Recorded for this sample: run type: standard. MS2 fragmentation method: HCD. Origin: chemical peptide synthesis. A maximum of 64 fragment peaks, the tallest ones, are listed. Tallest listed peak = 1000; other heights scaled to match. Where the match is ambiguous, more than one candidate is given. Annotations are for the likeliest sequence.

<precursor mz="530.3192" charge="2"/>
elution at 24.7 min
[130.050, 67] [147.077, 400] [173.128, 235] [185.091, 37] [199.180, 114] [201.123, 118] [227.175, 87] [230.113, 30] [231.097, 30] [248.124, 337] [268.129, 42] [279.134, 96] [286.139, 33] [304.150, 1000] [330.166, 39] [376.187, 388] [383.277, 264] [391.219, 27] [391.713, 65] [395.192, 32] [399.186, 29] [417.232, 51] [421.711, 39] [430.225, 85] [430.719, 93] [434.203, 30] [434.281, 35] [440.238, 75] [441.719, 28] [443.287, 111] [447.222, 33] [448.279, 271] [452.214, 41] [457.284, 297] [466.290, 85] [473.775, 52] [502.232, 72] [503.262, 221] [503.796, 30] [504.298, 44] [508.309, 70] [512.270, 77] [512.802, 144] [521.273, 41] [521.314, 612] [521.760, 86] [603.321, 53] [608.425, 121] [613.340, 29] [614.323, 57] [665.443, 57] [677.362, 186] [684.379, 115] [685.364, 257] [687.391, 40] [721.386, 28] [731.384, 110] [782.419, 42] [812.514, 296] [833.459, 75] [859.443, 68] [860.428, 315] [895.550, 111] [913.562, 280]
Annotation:
m/z 130.05: y1-NH3
m/z 147.08: y1
m/z 199.18: a2
m/z 227.18: b2
m/z 230.11: y2-H2O
m/z 231.10: y2-NH3
m/z 248.12: y2
m/z 383.28: b3
m/z 395.19: y3
m/z 417.23: y7^2
m/z 434.20: y4-H2O
m/z 448.28: b8-H2O^2
m/z 452.21: y4
m/z 457.28: b8^2
m/z 473.78: y8^2
m/z 521.31: precursor-H2O^2
m/z 608.43: b5
m/z 665.44: b6
m/z 677.36: y6
m/z 812.51: b7
m/z 833.46: y7
m/z 895.55: b8-H2O
m/z 913.56: b8
Possible sequences:
* LLRPKGFTQ: almost certain, 99%
Modified residues: none
Elemental formula: C49H82N14O12
Monoisotopic mass: 1058.6237 Da
Precursor error: +0.2 ppm
Bonds covered: 7 of 8
Precursor neutral mass: 1058.624 Da